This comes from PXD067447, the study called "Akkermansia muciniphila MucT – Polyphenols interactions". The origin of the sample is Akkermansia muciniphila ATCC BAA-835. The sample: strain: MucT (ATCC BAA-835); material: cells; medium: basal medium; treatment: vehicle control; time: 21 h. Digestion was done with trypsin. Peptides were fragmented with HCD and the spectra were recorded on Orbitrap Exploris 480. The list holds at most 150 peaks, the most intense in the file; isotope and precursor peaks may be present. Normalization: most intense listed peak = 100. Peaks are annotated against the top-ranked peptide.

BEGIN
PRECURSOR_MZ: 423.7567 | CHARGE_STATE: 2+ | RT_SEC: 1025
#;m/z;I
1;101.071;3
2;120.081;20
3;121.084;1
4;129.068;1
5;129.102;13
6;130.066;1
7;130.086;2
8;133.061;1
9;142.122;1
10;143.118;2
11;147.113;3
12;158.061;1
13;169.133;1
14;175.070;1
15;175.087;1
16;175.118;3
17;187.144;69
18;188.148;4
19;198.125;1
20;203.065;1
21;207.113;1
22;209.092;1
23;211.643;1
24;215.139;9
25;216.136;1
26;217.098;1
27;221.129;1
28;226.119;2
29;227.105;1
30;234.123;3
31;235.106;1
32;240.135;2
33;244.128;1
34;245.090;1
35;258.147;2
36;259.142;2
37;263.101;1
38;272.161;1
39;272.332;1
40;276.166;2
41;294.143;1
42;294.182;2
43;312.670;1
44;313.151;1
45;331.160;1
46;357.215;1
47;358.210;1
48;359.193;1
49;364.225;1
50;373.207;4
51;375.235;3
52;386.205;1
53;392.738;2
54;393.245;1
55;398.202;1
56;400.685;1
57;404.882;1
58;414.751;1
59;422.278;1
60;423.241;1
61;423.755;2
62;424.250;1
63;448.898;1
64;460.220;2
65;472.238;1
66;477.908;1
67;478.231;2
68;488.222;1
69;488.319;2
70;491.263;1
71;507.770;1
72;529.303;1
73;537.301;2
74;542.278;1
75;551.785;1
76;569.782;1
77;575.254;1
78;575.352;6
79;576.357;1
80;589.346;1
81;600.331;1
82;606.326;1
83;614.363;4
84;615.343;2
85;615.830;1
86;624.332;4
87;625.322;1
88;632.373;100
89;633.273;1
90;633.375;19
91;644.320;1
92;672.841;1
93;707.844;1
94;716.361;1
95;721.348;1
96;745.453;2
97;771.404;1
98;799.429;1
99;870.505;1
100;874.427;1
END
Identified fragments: 175.118 -> y1, 276.166 -> y2, 375.235 -> y3, 488.319 -> y4, 575.352 -> y5, 632.373 -> y6, 745.453 -> y7, 215.139 -> b2, 272.161 -> b3, 359.193 -> b4, 259.142 -> y2-NH3, 358.210 -> y3-NH3, 614.363 -> y6-H2O, 615.343 -> y6-NH3, 364.225 -> y7-H2O++, 187.144 -> a2, 414.751 -> prec-H2O++, 423.755 -> prec++, 240.135 -> IGS-H2O internal, 258.147 -> IGS internal, 357.215 -> GSIV internal, 188.148 -> a2 isotope, 576.357 -> y5 isotope, 633.375 -> y6 isotope
Proposed sequence: TIGSIVTR, 0.99
PTMs: none
Formula: C36H67N11O12
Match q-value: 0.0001
Protein match: Phosphoglucomutase/phosphomannomutase alpha/beta/alpha domain I (Amuc_0155, B2ULV5)
Location: 79-86
Measured neutral mass: 845.499 Da
Further peaks fit a co-eluting peptide: NFSDKSKDFSDKFK [z=4] - 147.113 -> y1, 294.182 -> y2, 422.278 -> y3, 537.301 -> y4, 624.332 -> y5, 771.404 -> y6